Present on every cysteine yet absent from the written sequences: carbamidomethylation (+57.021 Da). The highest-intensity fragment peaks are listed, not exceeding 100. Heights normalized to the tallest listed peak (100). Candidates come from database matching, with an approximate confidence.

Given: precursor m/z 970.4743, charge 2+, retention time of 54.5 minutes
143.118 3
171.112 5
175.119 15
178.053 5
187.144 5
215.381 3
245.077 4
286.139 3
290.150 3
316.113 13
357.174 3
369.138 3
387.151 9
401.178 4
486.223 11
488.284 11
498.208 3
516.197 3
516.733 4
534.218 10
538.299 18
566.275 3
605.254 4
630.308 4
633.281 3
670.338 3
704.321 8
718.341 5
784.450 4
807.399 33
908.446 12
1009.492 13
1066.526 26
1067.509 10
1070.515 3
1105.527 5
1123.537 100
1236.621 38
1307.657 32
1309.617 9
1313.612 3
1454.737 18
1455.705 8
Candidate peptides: {"VADEAFALGGTTPGDSYLR": 0.99}
Modified residues: none; Chemical formula: C85H130N22O30; Matched intensity: 78%; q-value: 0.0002; Organism: Frankia alni; Order not fixed by the main ion series: V1-A2, E4-A5, P13-D15, S16-L18
Interpreted peaks: 143.118 [a2]; 171.112 [b2]; 175.119 [y1]; 245.077 [int. DE]; 286.139 [b3]; 290.150 [int. AFA]; 316.113 [int. ADE]; 357.174 [int. GTTP]; 387.151 [int. ADEA]; 486.223 [b5]; 538.299 [y4]; 633.281 [b6]; 704.321 [b7]; 807.399 [y7]; 908.446 [y8]; 1009.492 [y9]; 1066.526 [y10]; 1105.527 [y11-H2O]; 1123.537 [y11]; 1236.621 [y12]; 1307.657 [y13]; 1454.737 [y14]

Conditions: The biological material was derived from Frankia alni. The sample: strain: ACN14a. Proteins were cut into peptides with trypsin. Note that the instrument was Q Exactive HF.